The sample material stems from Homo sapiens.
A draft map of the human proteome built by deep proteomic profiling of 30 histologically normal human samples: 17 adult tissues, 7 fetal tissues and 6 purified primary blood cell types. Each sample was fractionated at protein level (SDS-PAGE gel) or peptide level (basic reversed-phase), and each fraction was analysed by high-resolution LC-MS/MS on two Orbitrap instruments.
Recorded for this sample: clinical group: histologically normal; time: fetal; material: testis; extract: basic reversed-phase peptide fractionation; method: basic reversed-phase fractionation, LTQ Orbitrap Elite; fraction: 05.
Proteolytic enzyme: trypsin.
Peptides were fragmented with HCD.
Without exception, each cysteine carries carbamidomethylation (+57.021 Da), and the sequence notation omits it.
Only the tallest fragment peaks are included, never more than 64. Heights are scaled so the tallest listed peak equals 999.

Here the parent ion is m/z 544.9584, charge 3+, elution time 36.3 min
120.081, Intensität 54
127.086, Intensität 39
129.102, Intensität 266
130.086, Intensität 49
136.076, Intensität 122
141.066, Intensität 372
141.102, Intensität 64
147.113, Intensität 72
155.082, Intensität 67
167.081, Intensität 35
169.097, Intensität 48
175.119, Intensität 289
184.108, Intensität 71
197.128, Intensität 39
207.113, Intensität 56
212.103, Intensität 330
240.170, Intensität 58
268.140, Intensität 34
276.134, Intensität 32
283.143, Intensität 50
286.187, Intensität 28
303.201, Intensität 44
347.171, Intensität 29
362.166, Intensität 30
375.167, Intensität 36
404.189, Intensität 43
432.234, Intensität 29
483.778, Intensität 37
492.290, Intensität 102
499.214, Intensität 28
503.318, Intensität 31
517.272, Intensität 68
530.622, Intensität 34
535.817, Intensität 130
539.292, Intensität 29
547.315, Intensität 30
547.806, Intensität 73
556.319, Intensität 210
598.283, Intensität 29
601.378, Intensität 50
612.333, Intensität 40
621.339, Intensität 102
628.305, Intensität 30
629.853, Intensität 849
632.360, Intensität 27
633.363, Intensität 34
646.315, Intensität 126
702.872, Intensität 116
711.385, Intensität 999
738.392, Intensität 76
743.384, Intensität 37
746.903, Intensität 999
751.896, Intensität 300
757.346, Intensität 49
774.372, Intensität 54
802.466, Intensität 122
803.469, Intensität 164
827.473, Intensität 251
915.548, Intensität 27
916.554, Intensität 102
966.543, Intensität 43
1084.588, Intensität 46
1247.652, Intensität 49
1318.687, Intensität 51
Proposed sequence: (carb)-PAYFQRPENALKR
Confidence: 99%
Chemical formula: C73H113N23O20 | Bond coverage: 8 of 12 | Protein: Eukaryotic translation initiation factor 3 subunit A (EIF3A, Q14152) | Species: Homo sapiens | Measured neutral mass: 1631.853 Da | Order not fixed by the main ion series: P7-E8, N9-K12
Fragment ions: y1 = 175.119, y5 = 601.378, y7 = 827.473, y8^2 = 492.290, y9^2 = 556.319, y10^2 = 629.853, y11^2 = 711.385, y12^2 = 746.903, b1 = 141.066, b2 = 212.103, b3 = 375.167, y2-NH3 = 286.187, y8-NH3 = 966.543, y8-NH3^2 = 483.778, y9-H2O^2 = 547.315, y9-NH3^2 = 547.806, y10-NH3^2 = 621.339, y11-NH3^2 = 702.872, y12-NH3^2 = 738.392, a2 = 184.108, a3 = 347.171, internal FQ = 276.134, internal FQR = 432.234, immonium F = 120.081, immonium Y = 136.076